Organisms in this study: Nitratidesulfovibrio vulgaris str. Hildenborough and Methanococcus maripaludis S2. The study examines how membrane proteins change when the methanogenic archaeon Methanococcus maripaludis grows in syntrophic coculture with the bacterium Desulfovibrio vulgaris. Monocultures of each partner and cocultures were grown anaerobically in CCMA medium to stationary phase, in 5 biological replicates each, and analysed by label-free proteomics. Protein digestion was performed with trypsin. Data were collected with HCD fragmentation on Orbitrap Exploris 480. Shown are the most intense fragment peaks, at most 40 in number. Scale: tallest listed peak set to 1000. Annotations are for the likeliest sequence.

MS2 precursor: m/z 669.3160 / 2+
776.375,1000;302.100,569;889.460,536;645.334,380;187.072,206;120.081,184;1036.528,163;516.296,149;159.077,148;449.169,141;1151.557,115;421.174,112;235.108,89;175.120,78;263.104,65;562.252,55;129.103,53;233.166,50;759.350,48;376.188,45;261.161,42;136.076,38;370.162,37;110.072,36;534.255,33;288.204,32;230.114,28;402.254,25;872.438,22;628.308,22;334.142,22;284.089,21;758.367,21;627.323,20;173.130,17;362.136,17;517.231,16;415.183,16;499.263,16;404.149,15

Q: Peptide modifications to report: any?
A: No reportable modification.

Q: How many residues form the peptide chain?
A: 11 residues long.

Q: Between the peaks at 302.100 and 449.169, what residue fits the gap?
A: Between the peaks lies a gap of 147.069, matching phenylalanine (F), for which the residue mass is 147.068.

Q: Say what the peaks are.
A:
  175.120 y1
  288.204 y2
  516.296 y4
  645.334 y5
  776.375 y6
  889.460 y7
  1036.528 y8
  1151.557 y9
  187.072 b2
  302.100 b3
  449.169 b4
  562.252 b5
  499.263 y4-NH3
  627.323 y5-H2O
  628.308 y5-NH3
  758.367 y6-H2O
  759.350 y6-NH3
  872.438 y7-NH3
  284.089 b3-H2O
  159.077 a2
  421.174 a4
  534.255 a5
  233.166 int. FL-CO
  235.108 int. DF-CO
  261.161 int. FL
  263.104 int. DF
  334.142 int. ADF
  376.188 int. DFL
  120.081 F immonium

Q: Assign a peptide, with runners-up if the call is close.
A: DADFLMENNLR
ID confidence: very high, 99%
Next best: none found

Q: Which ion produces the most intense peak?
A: The ion y6 gives the peak at m/z 776.375; it corresponds to the last 6 residues (MENNLR), charge 1+.

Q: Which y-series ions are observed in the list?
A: y1, y2, y4, y5, y6, y7, y8 and y9.

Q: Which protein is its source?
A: ADP-L-glycero-D-manno-heptose-6-epimerase (hldD, Q72ET7, Nitratidesulfovibrio vulgaris), residues 85 to 95.